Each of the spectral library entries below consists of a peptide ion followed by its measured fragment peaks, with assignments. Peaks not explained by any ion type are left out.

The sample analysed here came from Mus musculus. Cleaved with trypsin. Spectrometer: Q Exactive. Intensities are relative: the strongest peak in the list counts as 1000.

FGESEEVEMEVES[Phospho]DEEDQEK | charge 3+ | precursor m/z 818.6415
120.081; 746 <imm F> | 129.102; 420 <y1-H2O> | 130.086; 272 <y1-NH3> | 147.113; 405 <y1> | 187.071; 256 <int. GE>
199.071; 277 <int. ES-H2O> | 201.123; 450 <int. EV-CO> | 205.097; 372 <b2> | 211.107; 177 <int. EV-H2O> | 217.081; 328 <int. ES>
229.118; 529 <int. EV> | 233.095; 283 <int. EM-CO> | 241.081; 183 <int. EE-H2O> | 243.080; 256 <int. EM-H2O> | 244.092; 191 <int. DQ>
258.145; 400 <y2-H2O> | 259.090; 216 <int. EE> | 261.090; 627 <int. EM> | 274.102; 185 <int. GES> | 276.155; 357 <y2>
328.112; 229 <int. ESE-H2O> | 334.139; 328 <b3> | 340.149; 230 <int. EEV-H2O> | 346.123; 398 <int. ESE> | 358.163; 175 <int. EEV>
373.134; 180 <int. EDQ> | 386.203; 291 <y3-H2O> | 387.186; 549 <y3-NH3> | 404.213; 345 <y3> | 445.190; 191 <int. SEEV>
519.242; 829 <y4> | 532.198; 204 <b5-H2O> | 630.272; 259 <y5-H2O> | 648.283; 703 <y5> | 661.241; 210 <b6-H2O>
679.257; 270 <b6> | 759.311; 275 <y6-H2O> | 760.306; 379 <b7-H2O> | 777.323; 516 <y6> | 889.349; 233 <b8-H2O>
892.346; 266 <y7> | 907.362; 356 <b8> | 961.373; 663 <y8-H3PO4> | 1020.393; 162 <b9-H2O> | 1038.405; 197 <b9>
1059.349; 244 <y8> | 1090.414; 1000 <y9-H3PO4> | 1189.478; 404 <y10-H3PO4>
Confidence: 99%

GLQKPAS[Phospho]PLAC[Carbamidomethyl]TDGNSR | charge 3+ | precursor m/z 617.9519
133.043; 123 <imm C(cam)> | 143.118; 834 <a2> | 171.113; 389 <b2> | 175.118; 321 <y1> | 262.153; 129 <y2>
287.099; 99 <int. DGN> | 299.172; 85 <b3> | 381.218; 122 <b8-H3PO4^2> | 433.215; 1000 <y4> | 548.243; 381 <y5>
649.289; 742 <y6> | 664.379; 248 <b7-H3PO4> | 809.318; 869 <y7> | 874.518; 85 <b9-H3PO4> | 880.356; 620 <y8>
Confidence: 99%

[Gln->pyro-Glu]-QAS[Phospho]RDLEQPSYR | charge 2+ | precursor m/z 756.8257
136.075; 67 <imm Y> | 155.081; 18 <a2> | 157.097; 58 <int. PS-CO> | 158.092; 22 <y1-NH3> | 167.081; 49 <int. PS-H2O>
175.118; 226 <y1> | 185.092; 56 <int. PS> | 321.155; 16 <y2-NH3> | 338.180; 17 <y2> | 408.196; 22 <b4-H3PO4>
505.242; 26 <y4-NH3> | 522.269; 105 <y4> | 523.223; 25 <b5-H3PO4> | 633.299; 21 <y5-NH3> | 650.320; 88 <y5>
707.837; 1000 <prec-H3PO4^2> | 765.348; 69 <b7-H3PO4> | 779.364; 51 <y6> | 892.452; 66 <y7> | 893.411; 115 <b8-H3PO4>
1007.479; 42 <y8>
Confidence: 99%

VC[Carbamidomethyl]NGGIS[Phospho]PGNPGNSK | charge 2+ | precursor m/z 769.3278
129.102; 324 <y1-H2O> | 130.086; 87 <y1-NH3> | 147.113; 150 <y1> | 229.093; 91 <int. NGG> | 232.110; 40 <a2>
234.144; 115 <y2> | 260.106; 265 <b2> | 269.124; 79 <int. PGN> | 342.178; 42 <int. NGGI> | 348.188; 42 <y3>
356.155; 92 <int. PGNS> | 484.251; 125 <y5-H2O> | 485.238; 85 <y5-NH3> | 502.262; 1000 <y5> | 616.307; 123 <y6>
673.325; 48 <y7> | 839.394; 92 <y9-H3PO4> | 952.479; 92 <y10-H3PO4> | 1066.528; 137 <y12-H3PO4> | 1180.566; 124 <y13-H3PO4>
Confidence: 99%

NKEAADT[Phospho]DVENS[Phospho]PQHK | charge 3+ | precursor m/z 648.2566
129.103; 1000 <y1-H2O> | 130.087; 98 <y1-NH3> | 147.112; 223 <y1> | 226.119; 263 <b2-NH3> | 243.147; 72 <b2>
266.162; 221 <y2-H2O> | 284.171; 213 <y2> | 346.677; 70 <y6-H3PO4^2> | 354.176; 56 <b3-H2O> | 355.163; 67 <b3-NH3>
443.226; 57 <b4> | 509.288; 320 <y4> | 514.264; 48 <b5> | 578.312; 174 <y5-H3PO4> | 629.297; 64 <b6>
666.279; 60 <y11-H3PO4^2> | 692.352; 295 <y6-H3PO4> | 821.395; 184 <y7-H3PO4> | 827.362; 204 <b8-H3PO4> | 901.363; 155 <y7-H2O>
920.465; 56 <y8-H3PO4>
Confidence: 99%

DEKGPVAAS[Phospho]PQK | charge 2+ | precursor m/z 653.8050
129.102; 1000 <y1-H2O> | 130.086; 85 <y1-NH3> | 147.112; 102 <y1> | 155.081; 24 <int. GP> | 217.081; 98 <a2>
226.118; 82 <int. PQ> | 245.076; 65 <b2> | 258.145; 43 <y2-NH3> | 315.165; 16 <int. EKG> | 325.186; 17 <int. GPVA>
354.212; 15 <y3-H2O> | 355.160; 44 <b3-H2O> | 372.223; 221 <y3> | 373.172; 14 <b3> | 382.243; 20 <int. KGPV>
412.182; 70 <b4-H2O> | 430.192; 97 <b4> | 441.248; 76 <y4-H3PO4> | 482.783; 96 <y10-H3PO4^2> | 512.281; 124 <y5-H3PO4>
531.769; 22 <y10^2> | 583.320; 126 <y6-H3PO4> | 604.814; 110 <prec-H3PO4^2> | 608.307; 16 <b6-H2O> | 626.317; 22 <b6>
644.800; 15 <prec-H2O^2> | 681.299; 49 <y6> | 682.391; 19 <y7-H3PO4> | 779.440; 210 <y8-H3PO4> | 836.460; 521 <y9-H3PO4>
877.418; 66 <y8> | 934.437; 108 <y9>
Confidence: 99%